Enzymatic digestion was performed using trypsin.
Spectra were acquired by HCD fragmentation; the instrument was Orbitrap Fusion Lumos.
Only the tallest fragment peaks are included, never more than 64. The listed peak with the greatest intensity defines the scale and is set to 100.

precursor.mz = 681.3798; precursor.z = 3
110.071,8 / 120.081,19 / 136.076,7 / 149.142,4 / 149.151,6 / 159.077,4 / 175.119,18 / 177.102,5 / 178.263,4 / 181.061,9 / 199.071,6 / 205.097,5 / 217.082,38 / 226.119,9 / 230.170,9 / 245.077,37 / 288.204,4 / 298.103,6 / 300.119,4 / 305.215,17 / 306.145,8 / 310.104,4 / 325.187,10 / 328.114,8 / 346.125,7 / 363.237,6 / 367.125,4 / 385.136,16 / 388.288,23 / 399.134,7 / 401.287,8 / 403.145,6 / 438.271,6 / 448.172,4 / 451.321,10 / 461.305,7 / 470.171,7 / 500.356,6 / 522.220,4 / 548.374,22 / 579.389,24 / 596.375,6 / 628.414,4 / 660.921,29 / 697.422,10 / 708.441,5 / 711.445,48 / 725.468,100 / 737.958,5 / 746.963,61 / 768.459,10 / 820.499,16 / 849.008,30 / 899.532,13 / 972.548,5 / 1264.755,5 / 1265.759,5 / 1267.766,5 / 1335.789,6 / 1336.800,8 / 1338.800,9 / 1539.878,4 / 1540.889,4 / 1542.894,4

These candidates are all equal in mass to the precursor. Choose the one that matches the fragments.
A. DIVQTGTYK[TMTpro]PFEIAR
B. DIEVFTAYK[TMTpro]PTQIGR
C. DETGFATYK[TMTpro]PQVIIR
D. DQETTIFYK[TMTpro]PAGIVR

Option C. The matched b and y ions number 1 for A, 1 for B, 17 for C and 1 for D.

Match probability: 0.99
Labelled peaks:
120.081 imm F
136.076 imm Y
159.077 int(TG)
175.119 y(1)+
177.102 int(GF-CO)
205.097 int(GF)
217.082 a(2)+
226.119 int(PQ)
245.077 b(2)+
288.204 y(2)+
305.215 cleaved tag
306.145 int(TGF)
325.187 int(PQV)
328.114 b(3)-H2O+
346.125 b(3)+
363.237 y(6)++
385.136 b(4)-H2O+
401.287 y(3)+
403.145 b(4)+
438.271 int(PQVI)
500.356 y(4)+
579.389 y(7)++
596.375 int(YK[TMTpro])
628.414 y(5)+
660.921 y(8)++
697.422 int(TYK[TMTpro])
708.441 y(6)-NH3+
711.445 y(9)++
725.468 y(6)+
737.958 y(10)-H2O++
746.963 y(10)++
768.459 int(ATYK[TMTpro])
820.499 y(11)++
849.008 y(12)++
899.532 y(13)++